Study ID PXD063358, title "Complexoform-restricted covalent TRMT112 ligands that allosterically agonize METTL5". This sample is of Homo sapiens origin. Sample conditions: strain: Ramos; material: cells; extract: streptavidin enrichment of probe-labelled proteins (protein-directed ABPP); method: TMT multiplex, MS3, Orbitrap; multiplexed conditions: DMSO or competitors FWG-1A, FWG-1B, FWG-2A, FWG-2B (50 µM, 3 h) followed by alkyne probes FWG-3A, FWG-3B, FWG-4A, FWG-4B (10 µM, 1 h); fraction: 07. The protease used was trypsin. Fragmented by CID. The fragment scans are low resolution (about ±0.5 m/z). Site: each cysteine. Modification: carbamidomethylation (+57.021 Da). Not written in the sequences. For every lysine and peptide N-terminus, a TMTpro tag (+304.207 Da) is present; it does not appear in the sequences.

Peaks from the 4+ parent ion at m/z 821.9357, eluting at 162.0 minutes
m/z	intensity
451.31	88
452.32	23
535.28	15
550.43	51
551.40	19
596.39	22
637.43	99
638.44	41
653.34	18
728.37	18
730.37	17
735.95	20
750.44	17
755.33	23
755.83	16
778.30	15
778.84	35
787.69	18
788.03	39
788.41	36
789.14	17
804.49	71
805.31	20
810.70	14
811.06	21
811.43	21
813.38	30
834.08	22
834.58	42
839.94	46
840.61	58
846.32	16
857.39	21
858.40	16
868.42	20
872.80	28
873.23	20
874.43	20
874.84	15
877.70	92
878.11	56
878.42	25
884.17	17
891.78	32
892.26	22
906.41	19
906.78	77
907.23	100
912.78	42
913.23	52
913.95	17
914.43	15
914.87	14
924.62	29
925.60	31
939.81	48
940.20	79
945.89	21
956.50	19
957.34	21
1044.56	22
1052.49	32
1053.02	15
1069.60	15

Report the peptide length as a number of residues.
The peptide has 23 residues.

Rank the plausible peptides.
FFEEVLLFEDELHDHGVSSLSVK
P(correct): 99%
Also possible: n/a

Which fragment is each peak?
451.31 (y1+) | 550.43 (y2+) | 551.40 (y2+ iso1) | 637.43 (y3+) | 638.44 (y3+ iso1) | 728.37 (b3+) | 750.44 (y4+) | 788.03 (b17+++) | 857.39 (b4+) | 912.78 (b21+++) | 924.62 (y6+) | 956.50 (b5+) | 1052.49 (y16++) | 1069.60 (b6+)

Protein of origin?
TIP41-like protein (TIPRL, O75663), residues 149 to 171.

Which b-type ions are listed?
b3, b4, b5, b6, b17 and b21.